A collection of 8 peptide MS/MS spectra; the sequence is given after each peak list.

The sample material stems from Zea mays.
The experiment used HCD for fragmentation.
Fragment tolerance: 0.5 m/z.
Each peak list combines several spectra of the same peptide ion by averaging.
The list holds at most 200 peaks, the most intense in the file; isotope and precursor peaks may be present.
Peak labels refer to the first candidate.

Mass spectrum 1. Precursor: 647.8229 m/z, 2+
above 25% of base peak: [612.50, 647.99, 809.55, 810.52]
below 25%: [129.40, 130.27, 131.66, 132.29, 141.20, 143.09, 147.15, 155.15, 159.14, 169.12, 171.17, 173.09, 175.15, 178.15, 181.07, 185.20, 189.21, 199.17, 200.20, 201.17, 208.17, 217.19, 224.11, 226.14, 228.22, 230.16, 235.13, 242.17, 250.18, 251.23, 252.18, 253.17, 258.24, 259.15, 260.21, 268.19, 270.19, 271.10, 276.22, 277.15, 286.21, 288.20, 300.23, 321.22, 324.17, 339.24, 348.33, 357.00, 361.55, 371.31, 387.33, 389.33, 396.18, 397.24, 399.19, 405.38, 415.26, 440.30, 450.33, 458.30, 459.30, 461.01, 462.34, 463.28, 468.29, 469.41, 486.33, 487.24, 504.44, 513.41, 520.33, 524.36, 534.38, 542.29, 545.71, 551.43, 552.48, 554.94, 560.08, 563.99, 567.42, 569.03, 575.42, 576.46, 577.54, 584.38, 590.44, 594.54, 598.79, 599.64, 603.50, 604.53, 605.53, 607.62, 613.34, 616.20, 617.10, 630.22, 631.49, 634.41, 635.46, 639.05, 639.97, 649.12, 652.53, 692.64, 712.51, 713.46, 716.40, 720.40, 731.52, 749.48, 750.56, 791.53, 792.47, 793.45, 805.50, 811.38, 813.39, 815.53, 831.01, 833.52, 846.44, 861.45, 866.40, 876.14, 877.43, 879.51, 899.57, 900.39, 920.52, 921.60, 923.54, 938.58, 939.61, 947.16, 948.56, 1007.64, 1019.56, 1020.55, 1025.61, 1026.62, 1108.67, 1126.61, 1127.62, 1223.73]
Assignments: 175.15 = y1 +R; 276.22 = y2 +T; 405.38 = y3 +E; 462.34 = y4 +G; 575.42 = y5 +L; 712.51 = y6 +H; 357.00 = y6++; 809.55 = y7 +P; 938.58 = y8 +E; 1025.61 = y9 +S; 1126.61 = y10 +T; 563.99 = y10++; 612.50 = y11++ +P; 169.12 = b2 +AP; 270.19 = b3 +T; 486.33 = b5 +SE; 720.40 = b7 +PH; 833.52 = b8 +L; 1019.56 = b10 +GE; 258.24 = y2-H2O; 387.33 = y3-H2O; 791.53 = y7-H2O; 792.47 = y7-NH3; 920.52 = y8-H2O; 1007.64 = y9-H2O; 554.94 = y10-H2O++; 252.18 = b3-H2O; 339.24 = b4-H2O; 468.29 = b5-H2O; 815.53 = b8-H2O; 141.20 = a2; 458.30 = a5; 639.05 = p-H2O++; 463.28 = y4 13C; 469.41 = b5-H2O 13C; 487.24 = b5 13C; 576.46 = y5 13C; 713.46 = y6 13C; 793.45 = y7-NH3 13C; 810.52 = y7 13C; 921.60 = y8-H2O 13C; 939.61 = y8 13C; 1020.55 = b10 13C; 1026.62 = y9 13C; 1127.62 = y10 13C
Sequence: APTSEPHLGETR, high
Modifications: none

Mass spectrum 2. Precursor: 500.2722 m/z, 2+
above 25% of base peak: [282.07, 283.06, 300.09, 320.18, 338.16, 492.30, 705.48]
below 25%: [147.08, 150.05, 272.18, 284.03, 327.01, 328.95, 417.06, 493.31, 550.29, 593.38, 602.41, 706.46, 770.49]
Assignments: 272.18 = y2 +PR; 492.30 = y4 +GY; 283.06 = b6++; 417.06 = y3-H2O; 493.31 = y4 13C
Sequence: ASHIVGYPR, fairly high
Modifications: none

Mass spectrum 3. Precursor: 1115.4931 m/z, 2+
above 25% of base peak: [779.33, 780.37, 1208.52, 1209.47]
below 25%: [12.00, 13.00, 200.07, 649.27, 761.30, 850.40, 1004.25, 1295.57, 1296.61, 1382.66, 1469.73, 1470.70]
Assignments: 779.33 = y8; 850.40 = y9 +A; 1208.52 = y13; 1295.57 = y14 +S; 1382.66 = y15 +S; 1469.73 = y16 +S; 200.07 = b2 +AQ; 761.30 = b8; 1004.25 = b11-H2O; 780.37 = y8 13C; 1209.47 = y13 13C; 1296.61 = y14 13C; 1470.70 = y16 13C
Sequence: AQAAC[+57.0215]SGDSSSPSSSAPGAGQPPR, fairly high
Modifications: carbamidomethylation on C5

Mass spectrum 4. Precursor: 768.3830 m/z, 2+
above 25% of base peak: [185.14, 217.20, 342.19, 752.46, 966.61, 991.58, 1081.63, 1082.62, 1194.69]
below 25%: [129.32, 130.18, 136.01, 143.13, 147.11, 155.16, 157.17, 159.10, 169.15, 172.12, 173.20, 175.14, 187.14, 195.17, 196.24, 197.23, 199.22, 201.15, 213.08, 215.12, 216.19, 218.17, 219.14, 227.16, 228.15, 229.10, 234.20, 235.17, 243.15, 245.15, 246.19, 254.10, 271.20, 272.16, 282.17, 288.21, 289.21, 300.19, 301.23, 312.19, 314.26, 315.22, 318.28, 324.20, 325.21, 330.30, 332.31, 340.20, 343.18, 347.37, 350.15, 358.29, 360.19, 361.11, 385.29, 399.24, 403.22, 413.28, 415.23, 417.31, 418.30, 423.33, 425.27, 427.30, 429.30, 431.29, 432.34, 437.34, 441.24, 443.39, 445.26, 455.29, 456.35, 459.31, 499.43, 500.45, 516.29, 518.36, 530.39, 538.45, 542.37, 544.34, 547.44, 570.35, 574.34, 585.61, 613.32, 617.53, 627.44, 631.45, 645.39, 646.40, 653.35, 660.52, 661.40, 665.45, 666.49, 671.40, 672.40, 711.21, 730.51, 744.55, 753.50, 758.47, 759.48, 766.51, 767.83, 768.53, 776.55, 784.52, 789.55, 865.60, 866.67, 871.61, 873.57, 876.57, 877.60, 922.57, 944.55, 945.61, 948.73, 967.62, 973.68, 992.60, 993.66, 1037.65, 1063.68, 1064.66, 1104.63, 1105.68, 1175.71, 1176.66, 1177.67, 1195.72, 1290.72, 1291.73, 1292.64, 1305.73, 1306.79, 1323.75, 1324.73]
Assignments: 175.14 = y1 +R; 288.21 = y2 +L; 417.31 = y3 +E; 518.36 = y4 +T; 665.45 = y5 +F; 752.46 = y6 +S; 865.60 = y7 +L; 966.61 = y8 +T; 1081.63 = y9 +D; 1194.69 = y10 +I; 1323.75 = y11 +E; 213.08 = b2 +DP; 342.19 = b3 +E; 455.29 = b4 +I; 570.35 = b5 +D; 671.40 = b6 +T; 784.52 = b7 +L; 157.17 = y1-H2O; 271.20 = y2-NH3; 1063.68 = y9-H2O; 1176.66 = y10-H2O; 1305.73 = y11-H2O; 195.17 = b2-H2O; 324.20 = b3-H2O; 437.34 = b4-H2O; 185.14 = a2; 314.26 = a3; 427.30 = a4; 542.37 = a5; 456.35 = b4 13C; 666.49 = y5 13C; 753.50 = y6 13C; 866.67 = y7 13C; 967.62 = y8 13C; 1082.62 = y9 13C; 1195.72 = y10 13C; 1324.73 = y11 13C
Sequence: DPEIDTLSFTELR, high
Modifications: none

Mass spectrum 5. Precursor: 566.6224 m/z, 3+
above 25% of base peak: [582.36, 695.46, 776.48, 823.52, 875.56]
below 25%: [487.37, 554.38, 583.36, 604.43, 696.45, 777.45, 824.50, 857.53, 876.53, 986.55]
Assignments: 604.43 = y6; 875.56 = y9 +VN[+0.9840]G; 582.36 = b5; 695.46 = b6 +I; 823.52 = b7 +Q; 857.53 = y9-H2O; 986.55 = y10-NH3; 554.38 = a5; 776.48 = y8 or b15++; 583.36 = b5 13C; 696.45 = b6 13C; 824.50 = b7 13C; 876.53 = y9 13C
Sequence: AHLMEIQVN[+0.9840]GGTIADK, fairly high
Modifications: deamidation on N9

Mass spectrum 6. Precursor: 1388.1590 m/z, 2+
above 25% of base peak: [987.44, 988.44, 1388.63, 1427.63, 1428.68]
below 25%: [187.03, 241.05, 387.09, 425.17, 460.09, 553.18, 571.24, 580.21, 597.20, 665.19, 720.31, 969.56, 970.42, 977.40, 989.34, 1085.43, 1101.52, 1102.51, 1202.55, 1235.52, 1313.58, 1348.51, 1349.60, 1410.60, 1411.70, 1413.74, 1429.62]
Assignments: 720.31 = y6; 987.44 = y9 +PGL; 1101.52 = y10 +N; 1202.55 = y11 +T; 1427.63 = y13 +PQ; 571.24 = b5; 977.40 = b9; 1235.52 = b11 +EE; 1348.51 = b12 +L; 969.56 = y9-H2O; 970.42 = y9-NH3; 1313.58 = y12-NH3; 1410.60 = y13-NH3; 425.17 = b4-H2O; 553.18 = b5-H2O; 988.44 = y9 13C; 1102.51 = y10 13C; 1349.60 = b12 13C; 1411.70 = y13-NH3 13C; 1428.68 = y13 13C
Sequence: ALEEQYGGEEELPQTNPGLNNTPFK, fairly high
Modifications: none

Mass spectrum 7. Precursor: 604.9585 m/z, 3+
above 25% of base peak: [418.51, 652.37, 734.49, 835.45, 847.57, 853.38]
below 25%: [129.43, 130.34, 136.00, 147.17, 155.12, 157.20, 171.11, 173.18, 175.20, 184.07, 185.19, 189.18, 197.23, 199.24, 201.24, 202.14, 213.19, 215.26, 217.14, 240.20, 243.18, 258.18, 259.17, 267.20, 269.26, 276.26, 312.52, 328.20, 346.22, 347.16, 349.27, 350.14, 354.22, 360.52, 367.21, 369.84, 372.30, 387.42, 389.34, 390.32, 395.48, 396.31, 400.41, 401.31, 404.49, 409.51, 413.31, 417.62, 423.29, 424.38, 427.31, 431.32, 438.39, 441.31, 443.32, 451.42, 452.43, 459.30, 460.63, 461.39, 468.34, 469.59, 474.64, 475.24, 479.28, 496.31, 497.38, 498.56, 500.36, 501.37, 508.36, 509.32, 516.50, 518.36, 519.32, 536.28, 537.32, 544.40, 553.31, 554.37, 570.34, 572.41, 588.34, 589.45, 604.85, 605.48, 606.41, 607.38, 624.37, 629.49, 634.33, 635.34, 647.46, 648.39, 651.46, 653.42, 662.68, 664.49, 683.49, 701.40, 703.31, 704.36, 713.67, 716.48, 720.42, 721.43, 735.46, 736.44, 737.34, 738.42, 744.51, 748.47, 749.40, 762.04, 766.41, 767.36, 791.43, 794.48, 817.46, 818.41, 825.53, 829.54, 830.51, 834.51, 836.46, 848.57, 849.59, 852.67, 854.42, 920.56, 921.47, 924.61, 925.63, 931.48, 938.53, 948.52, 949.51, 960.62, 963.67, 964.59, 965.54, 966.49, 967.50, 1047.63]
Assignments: 147.17 = y1 +K; 276.26 = y2 +E; 389.34 = y3 +L; 518.36 = y4 +E; 647.46 = y5 +E; 734.49 = y6 +S; 847.57 = y7 +L; 960.62 = y8 +L; 1047.63 = y9 +S; 367.21 = b3 +DNH; 496.31 = b4 +E; 553.31 = b5 +G; 652.37 = b6 +V; 766.41 = b7 +N; 853.38 = b8 +S; 427.31 = b8++; 966.49 = b9 +L; 258.18 = y2-H2O; 829.54 = y7-H2O; 835.45 = b8-H2O; 418.51 = b8-H2O++; 948.52 = b9-H2O; 624.37 = a6; 390.32 = y3 13C; 497.38 = b4 13C; 519.32 = y4 13C; 554.37 = b5 13C; 653.42 = b6 13C; 735.46 = y6 13C; 767.36 = b7 13C; 836.46 = b8-H2O 13C; 848.57 = y7 13C; 854.42 = b8 13C; 949.51 = b9-H2O 13C; 967.50 = b9 13C
Sequence: DNHEGVNSLLSEELEK, high
Modifications: none

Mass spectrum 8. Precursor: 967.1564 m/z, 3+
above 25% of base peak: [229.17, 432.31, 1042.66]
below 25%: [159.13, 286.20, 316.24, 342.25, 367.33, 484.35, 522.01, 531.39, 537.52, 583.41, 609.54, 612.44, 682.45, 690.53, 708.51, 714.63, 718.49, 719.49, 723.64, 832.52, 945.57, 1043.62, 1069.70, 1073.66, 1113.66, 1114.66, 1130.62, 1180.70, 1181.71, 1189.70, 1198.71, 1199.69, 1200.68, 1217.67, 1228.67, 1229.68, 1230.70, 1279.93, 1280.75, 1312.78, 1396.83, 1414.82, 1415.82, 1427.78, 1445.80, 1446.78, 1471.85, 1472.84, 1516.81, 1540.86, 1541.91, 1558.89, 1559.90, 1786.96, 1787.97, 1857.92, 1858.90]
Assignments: 432.31 = y4; 531.39 = y5 +V; 832.52 = y7 +DW; 945.57 = y8 +L; 1042.66 = y9 +P; 522.01 = y9++; 1113.66 = y10 +A; 1228.67 = y11 +D; 1279.93 = y23++; 229.17 = b2 +EV; 342.25 = b3 +I; 708.51 = b6 +PLR; 1069.70 = b9 +PTY; 1198.71 = b10 +E; 1414.82 = b12 +TD; 1471.85 = b13 +G; 1558.89 = b14 +S; 1786.96 = b16 +LD; 1857.92 = b17 +A; 690.53 = b6-H2O; 1180.70 = b10-H2O; 1396.83 = b12-H2O; 1540.86 = b14-H2O; 159.13 = immonium W; 1043.62 = y9 13C; 1114.66 = y10 13C; 1229.68 = y11 13C; 1415.82 = b12 13C; 1472.84 = b13 13C; 1541.91 = b14-H2O 13C; 1559.90 = b14 13C; 1787.97 = b16 13C; 1858.90 = b17 13C
Sequence: EVIPLRPTYETDGSLDAPLDWVPGMK, high
Modifications: none